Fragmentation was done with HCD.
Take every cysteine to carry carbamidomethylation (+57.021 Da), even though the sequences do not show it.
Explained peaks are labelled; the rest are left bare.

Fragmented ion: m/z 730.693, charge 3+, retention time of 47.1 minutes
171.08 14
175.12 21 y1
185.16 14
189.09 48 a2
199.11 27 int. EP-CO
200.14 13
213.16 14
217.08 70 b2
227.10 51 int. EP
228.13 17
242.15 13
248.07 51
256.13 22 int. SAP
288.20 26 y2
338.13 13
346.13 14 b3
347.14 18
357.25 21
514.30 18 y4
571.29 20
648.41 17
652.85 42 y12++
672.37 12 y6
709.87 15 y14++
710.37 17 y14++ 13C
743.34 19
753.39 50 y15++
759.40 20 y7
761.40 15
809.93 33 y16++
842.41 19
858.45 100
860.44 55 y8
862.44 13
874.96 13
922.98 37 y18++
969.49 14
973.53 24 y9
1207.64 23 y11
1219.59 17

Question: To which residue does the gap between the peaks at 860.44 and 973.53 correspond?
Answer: The gap equals 113.09 and corresponds to leucine or isoleucine (L/I), which has a residue mass of 113.08.

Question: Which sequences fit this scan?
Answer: SEEPELSGGPPHITSSAPELR
Confidence in the match: near certain
Alternative assignments: none found

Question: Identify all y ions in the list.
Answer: y1, y2, y4, y6, y7, y8, y9, y11, y12, y14, y15, y16 and y18.